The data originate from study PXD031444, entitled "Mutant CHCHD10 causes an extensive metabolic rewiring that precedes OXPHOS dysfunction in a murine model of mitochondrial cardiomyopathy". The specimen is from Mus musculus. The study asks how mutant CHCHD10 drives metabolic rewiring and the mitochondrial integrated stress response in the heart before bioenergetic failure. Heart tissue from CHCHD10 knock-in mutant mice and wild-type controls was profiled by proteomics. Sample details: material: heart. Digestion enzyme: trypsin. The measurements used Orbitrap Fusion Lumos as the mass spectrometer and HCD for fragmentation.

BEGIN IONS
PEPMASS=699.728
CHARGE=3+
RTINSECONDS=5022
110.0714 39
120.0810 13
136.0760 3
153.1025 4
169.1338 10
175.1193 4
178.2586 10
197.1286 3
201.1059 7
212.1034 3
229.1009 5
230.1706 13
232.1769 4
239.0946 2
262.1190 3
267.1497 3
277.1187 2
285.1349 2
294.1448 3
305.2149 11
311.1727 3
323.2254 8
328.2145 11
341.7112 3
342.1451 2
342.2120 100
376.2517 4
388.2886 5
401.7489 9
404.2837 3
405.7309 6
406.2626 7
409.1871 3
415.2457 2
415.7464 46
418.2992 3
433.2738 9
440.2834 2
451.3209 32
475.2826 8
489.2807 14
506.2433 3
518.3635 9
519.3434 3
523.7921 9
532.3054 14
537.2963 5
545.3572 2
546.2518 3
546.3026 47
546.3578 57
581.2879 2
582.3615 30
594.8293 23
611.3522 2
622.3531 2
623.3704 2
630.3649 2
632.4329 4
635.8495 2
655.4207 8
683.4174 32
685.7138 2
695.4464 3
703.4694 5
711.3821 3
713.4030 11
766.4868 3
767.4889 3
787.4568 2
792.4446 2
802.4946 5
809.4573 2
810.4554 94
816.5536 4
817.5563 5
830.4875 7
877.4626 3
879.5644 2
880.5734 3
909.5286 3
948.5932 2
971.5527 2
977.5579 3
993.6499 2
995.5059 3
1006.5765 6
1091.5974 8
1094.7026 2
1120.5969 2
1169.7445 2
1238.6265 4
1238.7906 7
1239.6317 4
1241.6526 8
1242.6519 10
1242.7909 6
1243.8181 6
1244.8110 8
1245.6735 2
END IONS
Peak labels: 110.0714 is immonium H, 120.0810 is immonium F, 169.1338 is int(PV-CO), 197.1286 is int(PV), 201.1059 is int(PM-CO), 212.1034 is int(NP), 229.1009 is int(PM), 262.1190 is int(FN), 285.1349 is int(HF), 305.2149 is whole tag, 311.1727 is int(NPV), 342.2120 is b4^2, 376.2517 is b1, 405.7309 is y4^2, 409.1871 is int(FFN), 415.7464 is b5^2, 433.2738 is b2, 451.3209 is y1, 489.2807 is b6^2, 506.2433 is int(FFNP), 518.3635 is a3, 537.2963 is b7-H2O^2, 546.3026 is b7^2, 546.3578 is b3, 582.3615 is y2, 594.8293 is b8^2, 635.8495 is b9-NH3^2, 655.4207 is a4, 683.4174 is b4, 713.4030 is y3, 792.4446 is y4-H2O, 802.4946 is a5, 810.4554 is y4, 830.4875 is b5, 909.5286 is y5, 977.5579 is b6, 1006.5765 is y6, 1091.5974 is b7
Top hit: [+304.2071]-AGLHFFNPVPMMK[+304.2071]
Certainty: 0.99
Formula: C86[13C]14H155N19[15N]4O21S2
Theoretical neutral mass: 2096.1560 Da
Share of listed intensity explained: 72%
Bond coverage: 12 of 12
Protein: Hydroxyacyl-coenzyme A dehydrogenase, mitochondrial (Hadh, Q61425)